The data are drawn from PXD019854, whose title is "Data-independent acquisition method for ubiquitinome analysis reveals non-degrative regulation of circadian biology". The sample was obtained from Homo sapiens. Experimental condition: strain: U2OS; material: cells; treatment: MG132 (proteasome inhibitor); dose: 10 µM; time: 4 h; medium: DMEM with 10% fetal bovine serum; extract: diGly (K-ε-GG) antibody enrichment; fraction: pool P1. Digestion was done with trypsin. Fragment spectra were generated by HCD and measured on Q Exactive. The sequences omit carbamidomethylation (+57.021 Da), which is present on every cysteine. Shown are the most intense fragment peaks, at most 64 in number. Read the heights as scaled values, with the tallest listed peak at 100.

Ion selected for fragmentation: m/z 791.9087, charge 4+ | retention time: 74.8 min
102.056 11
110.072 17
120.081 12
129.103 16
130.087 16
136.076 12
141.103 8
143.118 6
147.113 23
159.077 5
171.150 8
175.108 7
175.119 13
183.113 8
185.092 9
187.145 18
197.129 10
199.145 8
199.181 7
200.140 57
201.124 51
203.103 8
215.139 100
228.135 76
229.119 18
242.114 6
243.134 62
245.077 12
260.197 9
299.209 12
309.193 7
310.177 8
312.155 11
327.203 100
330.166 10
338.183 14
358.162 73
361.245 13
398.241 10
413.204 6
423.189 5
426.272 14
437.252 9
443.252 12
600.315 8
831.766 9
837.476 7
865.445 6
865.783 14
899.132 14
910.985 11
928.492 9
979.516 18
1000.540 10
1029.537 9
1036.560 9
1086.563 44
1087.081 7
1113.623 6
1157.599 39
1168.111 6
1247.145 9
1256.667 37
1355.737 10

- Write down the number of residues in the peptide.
  The peptide has 26 residues.

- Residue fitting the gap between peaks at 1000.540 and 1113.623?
  gap=113.083; residue=leucine or isoleucine (L/I); residue mass=113.084

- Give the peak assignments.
  y1 +K = 147.113, y2 +I = 260.197, y3 +T = 361.245, y7 = 837.476, y8 +Y = 1000.540, y9 +L = 1113.623, y14^2 = 910.985, y15^2 +H = 979.516, y18^2 +YTI = 1168.111, y20^2 +GT = 1247.145, y20^3 = 831.766, y21^3 +T = 865.445, y22^3 +T = 899.132, b2 +LE = 243.134, y1-H2O = 129.103, y1-NH3 = 130.087, a2 = 215.139, int. ETV-H2O = 312.155, int. ETV = 330.166, int. TGTY = 423.189, imm E = 102.056, imm H = 110.072, imm F = 120.081, imm Y = 136.076, y21^3+i = 865.783

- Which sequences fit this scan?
  LENITTGTYTIHAQK(+114.04)EHLYFETVTIK, probability 90%

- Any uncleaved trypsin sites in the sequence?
  There are none.